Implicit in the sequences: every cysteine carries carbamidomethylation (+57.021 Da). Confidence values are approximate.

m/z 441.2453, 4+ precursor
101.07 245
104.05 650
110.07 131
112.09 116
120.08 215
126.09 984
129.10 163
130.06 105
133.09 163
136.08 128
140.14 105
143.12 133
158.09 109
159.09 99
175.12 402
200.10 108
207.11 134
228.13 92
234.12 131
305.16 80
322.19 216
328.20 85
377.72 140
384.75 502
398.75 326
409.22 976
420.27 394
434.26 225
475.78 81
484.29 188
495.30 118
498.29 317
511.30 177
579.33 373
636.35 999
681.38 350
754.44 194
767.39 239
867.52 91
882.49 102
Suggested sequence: RKPPFGIAQMGK(ac)SFR
Probability correct: 0.99
Also possible: none in contention
Modified residues: acetylation on K12
Cleavages seen: 8 of 14
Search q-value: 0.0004
Source protein: Glycine--tRNA ligase (glyQS, Q9L2H9)
Protein positions: 180-194
Organism: Streptomyces coelicolor
Measured neutral mass: 1760.952 Da
Stretches of unproven order: R1-I7
Interpreted peaks: {"101.07": "immonium Q", "104.05": "immonium M", "112.09": "immonium R-NH3", "120.08": "immonium F", "126.09": "immonium K(ac)-NH3", "143.12": "immonium K(ac)", "158.09": "y1-NH3", "175.12": "y1", "200.10": "AQ internal", "228.13": "GK(ac) internal", "305.16": "y2-NH3", "322.19": "y2", "398.75": "b7^2+", "409.22": "y3", "434.26": "b8^2+", "498.29": "b9^2+", "579.33": "y4", "636.35": "y5", "767.39": "y6", "867.52": "b8"}

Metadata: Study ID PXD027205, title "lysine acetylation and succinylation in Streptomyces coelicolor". Species sampled: Streptomyces coelicolor. Conditions of this sample: strain: M145; material: mycelium cells; medium: TSB with 50 mM glucose; time: log phase, 2 days. The peptides result from digestion with trypsin. MS instrument: Q Exactive HF-X | fragmentation: HCD.